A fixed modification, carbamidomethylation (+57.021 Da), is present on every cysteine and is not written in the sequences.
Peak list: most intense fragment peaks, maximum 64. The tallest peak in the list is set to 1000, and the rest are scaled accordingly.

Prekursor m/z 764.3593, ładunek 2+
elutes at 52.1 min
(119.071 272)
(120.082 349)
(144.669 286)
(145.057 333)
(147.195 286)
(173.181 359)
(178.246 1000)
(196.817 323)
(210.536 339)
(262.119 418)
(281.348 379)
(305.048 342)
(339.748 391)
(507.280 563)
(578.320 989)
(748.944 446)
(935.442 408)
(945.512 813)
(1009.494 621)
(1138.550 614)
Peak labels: [(507.280, "y5"), (578.320, "y6"), (1009.494, "y10"), (1138.550, "y11"), (262.119, "b2"), (935.442, "y9-NH3"), (945.512, "y10-CH4SO"), (120.082, "immonium F")]
Call: FNQEGNM(+15.99)IATASTK
Estimated confidence: fairly confident
Modified residues: oxidation on M7 | Mass error: +0.4 ppm | Explained intensity: 50% | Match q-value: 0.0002 | From protein: Autophagy-related protein 18 (atg-18, O16466) | Residues: 196-209 | Organism: Caenorhabditis elegans | Precursor neutral mass: 1526.704 Da

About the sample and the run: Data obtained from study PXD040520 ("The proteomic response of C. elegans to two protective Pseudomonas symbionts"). Sample from Caenorhabditis elegans. Sample conditions: material: whole body; genotype: wild type; treatment: Pseudomonas lurida MYb11; time: 12 h post L4 (young adult); medium: peptone-free medium plates. Digest: trypsin. Setup: Orbitrap Fusion Lumos, HCD.